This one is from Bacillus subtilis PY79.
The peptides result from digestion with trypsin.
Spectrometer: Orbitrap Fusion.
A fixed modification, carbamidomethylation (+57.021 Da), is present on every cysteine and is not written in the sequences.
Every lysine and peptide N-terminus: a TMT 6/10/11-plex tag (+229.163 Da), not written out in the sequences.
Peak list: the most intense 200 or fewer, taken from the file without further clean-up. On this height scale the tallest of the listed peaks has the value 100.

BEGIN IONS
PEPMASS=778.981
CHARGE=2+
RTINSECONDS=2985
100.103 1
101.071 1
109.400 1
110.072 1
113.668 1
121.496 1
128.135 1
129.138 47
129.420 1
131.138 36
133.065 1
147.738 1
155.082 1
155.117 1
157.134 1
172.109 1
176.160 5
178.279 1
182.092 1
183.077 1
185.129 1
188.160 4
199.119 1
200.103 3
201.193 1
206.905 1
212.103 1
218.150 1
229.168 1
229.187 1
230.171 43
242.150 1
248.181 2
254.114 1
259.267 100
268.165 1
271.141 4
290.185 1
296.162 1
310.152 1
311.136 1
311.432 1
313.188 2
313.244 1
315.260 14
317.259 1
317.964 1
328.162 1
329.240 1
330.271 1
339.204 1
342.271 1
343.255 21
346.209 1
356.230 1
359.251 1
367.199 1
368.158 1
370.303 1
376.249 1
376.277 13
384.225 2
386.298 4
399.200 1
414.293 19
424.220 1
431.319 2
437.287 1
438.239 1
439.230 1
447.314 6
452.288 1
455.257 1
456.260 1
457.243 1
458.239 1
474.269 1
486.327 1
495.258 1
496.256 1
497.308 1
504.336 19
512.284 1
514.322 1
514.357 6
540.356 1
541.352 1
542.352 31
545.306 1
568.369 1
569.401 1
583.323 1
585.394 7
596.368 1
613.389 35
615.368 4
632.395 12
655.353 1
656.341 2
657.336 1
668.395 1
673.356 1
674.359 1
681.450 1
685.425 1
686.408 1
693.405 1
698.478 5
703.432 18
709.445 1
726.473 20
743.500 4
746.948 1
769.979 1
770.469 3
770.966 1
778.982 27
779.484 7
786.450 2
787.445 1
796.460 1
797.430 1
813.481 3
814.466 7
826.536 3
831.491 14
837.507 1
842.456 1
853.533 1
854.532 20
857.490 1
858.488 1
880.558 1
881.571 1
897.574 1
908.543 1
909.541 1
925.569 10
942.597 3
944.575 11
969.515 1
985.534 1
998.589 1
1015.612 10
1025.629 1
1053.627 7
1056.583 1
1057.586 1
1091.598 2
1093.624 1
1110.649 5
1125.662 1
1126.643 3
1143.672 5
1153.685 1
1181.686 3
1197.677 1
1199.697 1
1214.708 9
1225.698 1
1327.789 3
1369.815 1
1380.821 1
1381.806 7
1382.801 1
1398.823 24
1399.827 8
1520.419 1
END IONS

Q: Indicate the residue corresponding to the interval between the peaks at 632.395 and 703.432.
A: Peak-to-peak difference 71.037; matches alanine (A), residue mass 71.037.

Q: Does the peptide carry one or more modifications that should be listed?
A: No, none to report.

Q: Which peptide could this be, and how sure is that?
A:
1. LAQAIQAQGAK	confident

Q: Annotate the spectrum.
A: y1 = 376.277, y2 = 447.314, y3 = 504.336, y4 = 632.395, y5 = 703.432, y6 = 831.491, y7 = 944.575, y8 = 1015.612, y9 = 1143.672, y10 = 1214.708, b1 = 343.255, b2 = 414.293, b3 = 542.352, b4 = 613.389, b5 = 726.473, b6 = 854.532, b7 = 925.569, b8 = 1053.627, b9 = 1110.649, b10 = 1181.686, y1-NH3 = 359.251, y3-H2O = 486.327, y4-NH3 = 615.368, y5-NH3 = 686.408, y6-NH3 = 814.466, y8-NH3 = 998.589, y9-NH3 = 1126.643, y10-NH3 = 1197.677, b4-NH3 = 596.368, b5-NH3 = 709.445, b6-NH3 = 837.507, b7-NH3 = 908.543, b9-NH3 = 1093.624, a1 = 315.260, a2 = 386.298, a3 = 514.357, a4 = 585.394, a5 = 698.478, a6 = 826.536, a7 = 897.574, a8 = 1025.629, a10 = 1153.685, precursor-H2O²⁺ = 769.979, precursor-NH3²⁺ = 770.469, precursor²⁺ = 778.982, AI-CO internal = 157.134, AQ-CO internal = 172.109, AI internal = 185.129, AQ internal = 200.103, IQ internal = 242.150, AQA internal = 271.141, QAI internal = 313.188, QAQ internal = 328.162, AQAI internal = 384.225, imm. Q = 101.071, whole tag = 230.171, reporter ion = 128.135, reporter ion = 129.138, reporter ion = 131.138, precursor-NH3²⁺ isotope = 770.966, precursor²⁺ isotope = 779.484, b7-NH3 isotope = 909.541

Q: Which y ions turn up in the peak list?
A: y1, y2, y3, y4, y5, y6, y7, y8, y9 and y10.

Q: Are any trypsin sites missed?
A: The peptide contains none.

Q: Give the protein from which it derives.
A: Probable NADH-dependent flavin oxidoreductase YqiG (yqiG, P54524), residues 90 to 100.

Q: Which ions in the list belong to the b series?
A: b1, b2, b3, b4, b5, b6, b7, b8, b9 and b10.